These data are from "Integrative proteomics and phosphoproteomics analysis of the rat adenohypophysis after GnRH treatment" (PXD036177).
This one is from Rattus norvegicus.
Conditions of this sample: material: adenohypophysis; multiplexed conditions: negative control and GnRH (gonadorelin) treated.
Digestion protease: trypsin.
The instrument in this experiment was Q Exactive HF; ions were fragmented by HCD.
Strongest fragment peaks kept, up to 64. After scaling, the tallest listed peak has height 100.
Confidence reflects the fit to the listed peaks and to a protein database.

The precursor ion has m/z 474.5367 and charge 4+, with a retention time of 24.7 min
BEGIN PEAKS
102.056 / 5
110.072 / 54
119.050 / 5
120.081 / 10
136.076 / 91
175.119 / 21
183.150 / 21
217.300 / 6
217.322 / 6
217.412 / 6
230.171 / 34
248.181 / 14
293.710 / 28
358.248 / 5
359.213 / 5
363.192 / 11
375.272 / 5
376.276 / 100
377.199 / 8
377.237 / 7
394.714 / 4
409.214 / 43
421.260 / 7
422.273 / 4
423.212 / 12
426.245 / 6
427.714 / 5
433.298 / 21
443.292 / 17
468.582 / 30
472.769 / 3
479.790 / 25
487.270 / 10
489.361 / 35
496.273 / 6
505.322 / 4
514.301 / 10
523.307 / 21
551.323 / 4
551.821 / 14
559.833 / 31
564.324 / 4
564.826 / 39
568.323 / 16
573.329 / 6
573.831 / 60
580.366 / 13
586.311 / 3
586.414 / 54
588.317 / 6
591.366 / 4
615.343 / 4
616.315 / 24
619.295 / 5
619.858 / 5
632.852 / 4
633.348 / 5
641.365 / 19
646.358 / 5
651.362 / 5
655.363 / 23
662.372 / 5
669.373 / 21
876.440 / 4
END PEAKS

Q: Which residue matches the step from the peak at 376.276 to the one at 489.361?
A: The gap equals 113.085 and corresponds to leucine or isoleucine (L/I), which has a residue mass of 113.084.

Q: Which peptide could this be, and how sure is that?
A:
1. (tmt)-K(tmt)QQDSTYPIK(tmt)	0.99

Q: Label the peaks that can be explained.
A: 136.076 [immonium Y], 230.171 [whole tag], 293.710 [y3²⁺], 358.248 [b2²⁺], 376.276 [y1], 422.273 [b3²⁺], 479.790 [b4²⁺], 489.361 [y2], 514.301 [b5-H2O²⁺], 523.307 [b5²⁺], 564.826 [b6-H2O²⁺], 573.831 [b6²⁺], 586.414 [y3], 646.358 [b7-H2O²⁺], 655.363 [b7²⁺]
Another precursor seems to contribute: (tmt)-EQEHTFVFR, 3+, precursor 474.59. Ions: 175.119 [y1], 421.260 [y3], 487.270 [b2], 568.323 [y4], 616.315 [b3], 669.373 [y5]